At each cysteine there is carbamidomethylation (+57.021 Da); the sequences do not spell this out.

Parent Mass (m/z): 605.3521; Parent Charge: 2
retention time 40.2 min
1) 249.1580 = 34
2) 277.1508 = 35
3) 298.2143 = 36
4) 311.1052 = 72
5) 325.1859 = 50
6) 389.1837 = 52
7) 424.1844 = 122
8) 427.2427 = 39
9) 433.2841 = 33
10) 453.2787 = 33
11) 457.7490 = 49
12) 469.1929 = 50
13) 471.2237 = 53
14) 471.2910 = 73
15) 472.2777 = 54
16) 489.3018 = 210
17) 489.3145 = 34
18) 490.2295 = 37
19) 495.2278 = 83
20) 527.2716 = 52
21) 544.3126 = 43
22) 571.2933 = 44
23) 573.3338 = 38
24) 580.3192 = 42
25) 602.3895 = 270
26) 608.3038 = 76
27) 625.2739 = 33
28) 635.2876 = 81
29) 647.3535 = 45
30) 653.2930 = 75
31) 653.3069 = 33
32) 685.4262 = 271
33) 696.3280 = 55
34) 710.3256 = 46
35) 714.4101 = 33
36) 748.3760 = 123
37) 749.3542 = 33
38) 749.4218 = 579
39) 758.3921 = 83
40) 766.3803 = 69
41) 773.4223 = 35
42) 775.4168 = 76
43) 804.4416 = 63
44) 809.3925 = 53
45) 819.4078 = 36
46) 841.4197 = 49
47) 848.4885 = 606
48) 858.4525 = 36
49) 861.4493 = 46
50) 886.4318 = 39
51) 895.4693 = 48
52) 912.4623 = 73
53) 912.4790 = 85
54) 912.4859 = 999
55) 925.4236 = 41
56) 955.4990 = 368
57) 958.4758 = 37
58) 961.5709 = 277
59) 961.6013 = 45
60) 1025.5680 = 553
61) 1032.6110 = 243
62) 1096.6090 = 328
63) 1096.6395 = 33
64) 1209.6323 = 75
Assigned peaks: {"y_7+": 912.4859, "y_7-CH4SO+": 848.4885, "y_6+": 749.4218, "y_8+": 1025.5680, "y_9+": 1096.6090, "y_8-CH4SO+": 961.5709, "y_6-CH4SO+": 685.4262, "y_5+": 602.3895, "y_9-CH4SO+": 1032.6110, "y_4+": 489.3018, "internal AIYM(ox)": 495.2278, "b_5+": 608.3038, "y_4-H2O+": 471.2910, "internal YM(ox)": 311.1052, "y_4-NH3+": 472.2777, "internal M(ox)IQ": 389.1837, "y_7-NH3+": 895.4693, "b_5-CH4SO+": 544.3126, "a_5+": 580.3192, "internal M(ox)IQT": 490.2295, "b_3+": 298.2143}
First choice: IAIYM(ox)IQTIK
Estimated confidence: 0.99
Molecular formula: C56H96N12O15S
Calculated mass: 1208.6839 Da
Precursor error: +4.8 ppm
Intensity explained: 66%
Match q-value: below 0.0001
Precursor neutral mass: 1208.690 Da

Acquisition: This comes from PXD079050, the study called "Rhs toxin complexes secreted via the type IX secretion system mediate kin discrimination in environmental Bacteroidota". Sampled organism(s): Chryseobacterium nematophagum. Sample conditions: material: culture supernatant (secreted proteins); genotype: wild type; time: overnight culture; extract: TCA precipitation. Proteins were subjected to digestion with trypsin. MS used: timsTOF HT.